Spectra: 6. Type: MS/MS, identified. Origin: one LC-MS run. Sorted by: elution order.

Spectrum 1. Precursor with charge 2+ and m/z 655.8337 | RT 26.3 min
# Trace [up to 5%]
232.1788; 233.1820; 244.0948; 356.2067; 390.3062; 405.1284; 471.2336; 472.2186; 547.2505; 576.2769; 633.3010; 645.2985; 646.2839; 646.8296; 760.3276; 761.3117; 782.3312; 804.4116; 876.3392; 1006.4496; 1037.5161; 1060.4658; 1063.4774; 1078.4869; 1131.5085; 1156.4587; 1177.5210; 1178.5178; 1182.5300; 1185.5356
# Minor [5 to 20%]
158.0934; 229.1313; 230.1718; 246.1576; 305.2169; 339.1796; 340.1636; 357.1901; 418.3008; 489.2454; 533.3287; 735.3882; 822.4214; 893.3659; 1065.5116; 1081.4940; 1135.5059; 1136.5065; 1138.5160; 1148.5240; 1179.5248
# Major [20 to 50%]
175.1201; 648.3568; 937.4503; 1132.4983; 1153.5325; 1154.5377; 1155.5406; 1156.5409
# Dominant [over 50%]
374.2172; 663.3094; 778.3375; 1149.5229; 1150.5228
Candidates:
#1 (+304.21)-LDDSSDQAR | 0.99
Ion assignments:
158.09	y1-NH3
175.12	y1
229.13	y2-NH3
244.09	internal-DQ
246.16	y2
305.22	tag ion
356.21	y3-H2O
357.19	y3-NH3
374.22	y3
390.31	a1
405.13	internal-DDSS
418.30	b1
471.23	y4-H2O
472.22	y4-NH3
489.25	y4
533.33	b2
576.28	y5
645.30	y6-H2O
646.28	y6-NH3
646.83	prec-H2O++
648.36	b3
663.31	y6
735.39	b4
760.33	y7-H2O
761.31	y7-NH3
778.34	y7
804.41	b5-H2O
822.42	b5
876.34	y8-NH3
893.37	y8
937.45	b6
1037.52	a7
1065.51	b7

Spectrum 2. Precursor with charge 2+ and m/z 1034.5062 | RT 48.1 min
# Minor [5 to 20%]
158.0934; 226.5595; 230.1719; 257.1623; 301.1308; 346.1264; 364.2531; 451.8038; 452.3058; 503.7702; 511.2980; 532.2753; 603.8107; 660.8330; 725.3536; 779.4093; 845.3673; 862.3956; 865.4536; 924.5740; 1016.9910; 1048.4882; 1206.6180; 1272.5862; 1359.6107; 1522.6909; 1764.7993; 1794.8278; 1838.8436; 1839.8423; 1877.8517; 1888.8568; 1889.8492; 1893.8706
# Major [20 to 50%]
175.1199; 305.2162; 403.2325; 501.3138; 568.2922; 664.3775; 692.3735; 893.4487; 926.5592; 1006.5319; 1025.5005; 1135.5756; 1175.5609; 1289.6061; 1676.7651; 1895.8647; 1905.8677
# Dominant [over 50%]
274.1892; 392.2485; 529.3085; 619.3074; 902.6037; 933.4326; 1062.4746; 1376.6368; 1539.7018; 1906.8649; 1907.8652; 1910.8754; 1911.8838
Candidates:
#1 (+304.21)-SHYSNIEANESEEVR | 0.99
Ion assignments:
158.09	y1-NH3
175.12	y1
257.16	y2-NH3
274.19	y2
301.13	internal-HY
305.22	tag ion
346.13	internal-ESE
364.25	a1
392.25	b1
403.23	y3
501.31	a2
511.30	b2-H2O
529.31	b2
532.28	y4
568.29	b7++
603.81	b8++
619.31	y5
660.83	b9++
664.38	a3
692.37	b3
725.35	b10++
779.41	b4
845.37	y7-NH3
862.40	y7
865.45	a5
893.45	b5
933.43	y8
1006.53	b6
1025.50	prec-H2O++
1062.47	y9
1135.58	b7
1175.56	y10
1206.62	b8
1272.59	y11-NH3
1289.61	y11
1359.61	y12-NH3
1376.64	y12
1539.70	y13
1676.77	y14
1794.83	b13

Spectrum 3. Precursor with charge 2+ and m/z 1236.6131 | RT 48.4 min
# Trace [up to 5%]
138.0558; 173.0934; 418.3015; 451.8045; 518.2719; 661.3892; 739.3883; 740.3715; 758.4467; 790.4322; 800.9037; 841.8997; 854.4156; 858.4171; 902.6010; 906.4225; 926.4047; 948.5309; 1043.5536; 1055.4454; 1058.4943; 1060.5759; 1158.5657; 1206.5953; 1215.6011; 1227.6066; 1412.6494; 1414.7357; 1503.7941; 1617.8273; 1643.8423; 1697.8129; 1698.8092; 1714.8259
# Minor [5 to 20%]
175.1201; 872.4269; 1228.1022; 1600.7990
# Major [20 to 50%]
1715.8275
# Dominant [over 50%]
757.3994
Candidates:
#1 (+304.21)-IGGEEGGRPQEADDPAAGSQAR | 0.90
Ion assignments:
175.12	y1
418.30	b1
518.27	y5
661.39	b4
739.39	y8-H2O
740.37	y8-NH3
757.40	y8
790.43	b5
800.90	b13++
841.90	y17++
854.42	y9-H2O
858.42	b14++
872.43	y9
906.42	y18++
1043.55	b8-NH3
1058.49	y11
1060.58	b8
1227.61	prec-H2O++
1228.10	prec-NH3++
1412.65	y14
1414.74	b11
1600.80	b13
1697.81	b14-H2O
1698.81	b14-NH3
1715.83	b14

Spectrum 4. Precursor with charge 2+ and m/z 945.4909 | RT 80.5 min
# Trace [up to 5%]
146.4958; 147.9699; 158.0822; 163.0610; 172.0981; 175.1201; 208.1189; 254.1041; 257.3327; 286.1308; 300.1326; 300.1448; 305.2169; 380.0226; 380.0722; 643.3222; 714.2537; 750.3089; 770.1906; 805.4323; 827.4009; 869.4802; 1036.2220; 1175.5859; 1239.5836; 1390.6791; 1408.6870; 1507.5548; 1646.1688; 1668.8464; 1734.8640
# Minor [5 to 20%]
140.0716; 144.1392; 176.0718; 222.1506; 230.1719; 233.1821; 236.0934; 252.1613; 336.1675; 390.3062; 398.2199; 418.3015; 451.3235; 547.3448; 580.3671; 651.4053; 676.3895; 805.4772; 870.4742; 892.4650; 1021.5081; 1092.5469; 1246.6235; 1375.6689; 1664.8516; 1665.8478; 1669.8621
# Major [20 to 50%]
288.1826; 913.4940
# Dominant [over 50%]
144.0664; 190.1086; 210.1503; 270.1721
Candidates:
#1 (+304.21)-IEEESEAM(+15.99)AEK(+304.21) | 0.90
Ion assignments:
305.22	tag ion
390.31	a1
418.30	b1
451.32	y1
547.34	b2
580.37	y2
651.41	y3
676.39	b3
805.43	b4
805.48	y5-CH4SO
869.48	y5
892.47	b5
913.49	prec-CH4SO++
1021.51	b6
1092.55	b7
1175.59	b8-CH4SO
1239.58	b8
1246.62	b9-CH4SO
1375.67	b10-CH4SO
1408.69	y10-CH4SO

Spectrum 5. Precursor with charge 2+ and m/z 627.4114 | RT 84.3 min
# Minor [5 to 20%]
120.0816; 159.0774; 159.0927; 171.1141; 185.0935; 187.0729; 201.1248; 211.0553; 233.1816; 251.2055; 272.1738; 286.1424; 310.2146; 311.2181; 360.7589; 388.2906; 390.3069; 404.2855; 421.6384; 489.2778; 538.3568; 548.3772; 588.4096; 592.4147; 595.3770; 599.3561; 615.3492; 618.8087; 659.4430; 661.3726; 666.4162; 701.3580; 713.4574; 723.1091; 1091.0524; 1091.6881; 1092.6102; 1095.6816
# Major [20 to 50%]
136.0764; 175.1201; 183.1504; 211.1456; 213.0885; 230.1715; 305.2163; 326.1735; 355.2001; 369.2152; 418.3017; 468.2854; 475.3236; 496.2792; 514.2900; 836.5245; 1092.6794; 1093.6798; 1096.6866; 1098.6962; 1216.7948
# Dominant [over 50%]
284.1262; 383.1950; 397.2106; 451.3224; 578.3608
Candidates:
#1 (+304.21)-IGIAGSK(+304.21) | 0.98
Ion assignments:
305.22	tag ion
390.31	a1
418.30	b1
451.32	y1
475.32	b2
538.36	y2
588.41	b3
595.38	y3
659.44	b4
666.42	y4
836.52	y6

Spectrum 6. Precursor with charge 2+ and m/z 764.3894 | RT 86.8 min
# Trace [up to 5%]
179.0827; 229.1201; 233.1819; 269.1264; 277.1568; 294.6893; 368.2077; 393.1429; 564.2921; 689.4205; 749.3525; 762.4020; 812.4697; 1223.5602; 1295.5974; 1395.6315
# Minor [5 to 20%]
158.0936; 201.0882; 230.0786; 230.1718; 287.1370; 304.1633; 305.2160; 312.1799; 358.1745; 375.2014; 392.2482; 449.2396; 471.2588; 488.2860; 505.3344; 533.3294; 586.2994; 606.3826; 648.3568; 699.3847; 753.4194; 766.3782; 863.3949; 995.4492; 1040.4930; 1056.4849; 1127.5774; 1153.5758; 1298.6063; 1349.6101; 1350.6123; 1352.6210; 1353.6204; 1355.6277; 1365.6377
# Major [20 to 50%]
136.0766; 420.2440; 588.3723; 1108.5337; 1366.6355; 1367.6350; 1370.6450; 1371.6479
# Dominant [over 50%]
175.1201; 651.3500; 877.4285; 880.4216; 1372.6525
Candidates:
#1 (+304.21)-DIDNDYLAER | 0.99
Ion assignments:
136.08	Y immonium
158.09	y1-NH3
175.12	y1
201.09	internal-AE
229.12	internal-ID
230.08	internal-DN
277.16	internal-YL
287.14	y2-NH3
304.16	y2
305.22	tag ion
358.17	y3-NH3
375.20	y3
392.25	a1
393.14	internal-NDY
420.24	b1
471.26	y4-NH3
488.29	y4
505.33	a2
533.33	b2
648.36	b3
651.35	y5
749.35	y6-NH3
762.40	b4
766.38	y6
863.39	y7-NH3
877.43	b5
880.42	y7
995.45	y8
1040.49	b6
1108.53	y9
1153.58	b7

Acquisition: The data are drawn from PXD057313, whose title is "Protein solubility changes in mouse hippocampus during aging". Sample source (organism): Mus musculus. Sample conditions: run type: fraction series; material: hippocampus; fraction: 14. Proteolysis was carried out with trypsin. Spectra from Orbitrap Exploris 480, fragmentation method HCD.